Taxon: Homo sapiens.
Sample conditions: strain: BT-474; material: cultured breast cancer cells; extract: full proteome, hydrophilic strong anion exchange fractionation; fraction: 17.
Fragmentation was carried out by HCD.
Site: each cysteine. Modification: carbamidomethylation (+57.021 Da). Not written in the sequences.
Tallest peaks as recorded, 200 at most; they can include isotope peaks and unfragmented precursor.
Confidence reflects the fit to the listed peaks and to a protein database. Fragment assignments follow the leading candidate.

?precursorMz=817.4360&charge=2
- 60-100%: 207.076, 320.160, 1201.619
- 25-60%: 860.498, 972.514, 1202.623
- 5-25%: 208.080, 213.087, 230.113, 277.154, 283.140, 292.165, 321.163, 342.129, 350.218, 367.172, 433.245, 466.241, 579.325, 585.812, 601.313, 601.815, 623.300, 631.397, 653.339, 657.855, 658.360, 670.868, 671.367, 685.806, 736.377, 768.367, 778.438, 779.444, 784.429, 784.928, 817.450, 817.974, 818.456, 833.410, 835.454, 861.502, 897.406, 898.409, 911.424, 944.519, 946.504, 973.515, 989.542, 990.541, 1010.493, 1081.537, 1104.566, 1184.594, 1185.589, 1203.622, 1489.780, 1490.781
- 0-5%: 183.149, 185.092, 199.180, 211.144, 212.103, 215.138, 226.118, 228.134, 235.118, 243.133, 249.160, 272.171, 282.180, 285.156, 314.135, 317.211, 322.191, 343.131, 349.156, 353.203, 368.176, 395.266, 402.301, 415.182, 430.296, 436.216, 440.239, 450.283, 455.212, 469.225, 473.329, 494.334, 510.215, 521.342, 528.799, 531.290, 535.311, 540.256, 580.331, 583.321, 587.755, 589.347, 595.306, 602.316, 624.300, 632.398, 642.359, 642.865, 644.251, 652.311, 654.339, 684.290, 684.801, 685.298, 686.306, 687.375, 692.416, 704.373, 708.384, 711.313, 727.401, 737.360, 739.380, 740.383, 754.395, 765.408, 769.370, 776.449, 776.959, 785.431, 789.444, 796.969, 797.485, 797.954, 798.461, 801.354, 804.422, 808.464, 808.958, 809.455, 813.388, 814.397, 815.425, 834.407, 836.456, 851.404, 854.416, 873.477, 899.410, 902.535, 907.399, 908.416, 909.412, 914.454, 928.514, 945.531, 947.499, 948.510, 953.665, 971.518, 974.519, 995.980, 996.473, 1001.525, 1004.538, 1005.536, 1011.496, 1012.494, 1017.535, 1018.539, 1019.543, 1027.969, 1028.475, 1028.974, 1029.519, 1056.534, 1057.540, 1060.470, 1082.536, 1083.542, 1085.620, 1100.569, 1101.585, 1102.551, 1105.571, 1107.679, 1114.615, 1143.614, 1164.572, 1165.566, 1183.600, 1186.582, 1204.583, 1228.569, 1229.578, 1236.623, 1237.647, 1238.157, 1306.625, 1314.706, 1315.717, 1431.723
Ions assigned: 230.113 y2, 367.172 y3, 466.241 y4, 579.325 y5, 860.498 y8, 989.542 y9, 1104.566 y10, 1201.619 y11, 601.313 y11^2, 1314.706 y12, 657.855 y12^2, 207.076 b1, 320.160 b2, 433.245 b3, 212.103 y2-H2O, 213.087 y2-NH3, 972.514 y9-NH3, 1183.600 y11-H2O, 1184.594 y11-NH3, 292.165 a2, 183.149 LP-CO internal, 211.144 LP internal, 235.118 HP internal, 282.180 PAI internal, 342.129 PDE internal, 350.218 IVH internal, 395.266 PAII internal, 455.212 LPDE internal, 494.334 PAIIV internal, 623.300 PDEPAI internal, 208.080 b1 13C, 321.163 b2 13C, 343.131 PDE internal 13C, 368.176 y3 13C, 580.331 y5 13C, 601.815 y11^2 13C, 602.316 y11^2 13C2, 624.300 PDEPAI internal 13C, 658.360 y12^2 13C, 861.502 y8 13C, 973.515 y9-NH3 13C, 974.519 y9-NH3 13C2, 990.541 y9 13C, 1105.571 y10 13C, 1185.589 y11-NH3 13C, 1186.582 y11-NH3 13C2, 1202.623 y11 13C, 1203.622 y11 13C2, 1315.717 y12 13C
Peptide call: [+43.0058]-YILPDEPAIIVHPN
Assignment confidence: 99%
Next best: none close
Modified residues: carbamylation on the N-terminus | Chemical formula: C76H116N18O22 | Theoretical neutral mass: 1632.8512 Da | Precursor error: +3.8 ppm | Intensity explained: 53% | Protein match: Cell division cycle and apoptosis regulator protein 1 (CCAR1, Q8IX12) | Organism: Homo sapiens | Order not shown by the fragments: P7-I9, P13-N14